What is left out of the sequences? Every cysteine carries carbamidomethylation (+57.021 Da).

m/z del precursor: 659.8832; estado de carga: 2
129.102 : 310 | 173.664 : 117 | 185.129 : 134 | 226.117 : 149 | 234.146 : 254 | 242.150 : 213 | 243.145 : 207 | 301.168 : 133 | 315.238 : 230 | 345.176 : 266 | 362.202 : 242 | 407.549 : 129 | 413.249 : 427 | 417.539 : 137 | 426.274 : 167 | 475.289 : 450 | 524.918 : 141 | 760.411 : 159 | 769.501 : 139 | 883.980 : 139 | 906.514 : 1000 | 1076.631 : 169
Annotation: 906.51 is y8, 1076.63 is y10 +GI, 243.15 is b2 +NK, 413.25 is b4 +GI, 129.10 is y1-H2O, 226.12 is b2-NH3
Top candidate: NKGIPHQVLNAK, 60%

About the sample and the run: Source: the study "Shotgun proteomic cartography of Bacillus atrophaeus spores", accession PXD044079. Sample: Bacillus atrophaeus ATCC 9372. The sample: strain: ATCC 9372; material: spores; extract: SDS-PAGE single band, trypsin digest. The digesting enzyme was trypsin. MS used: Q Exactive HF.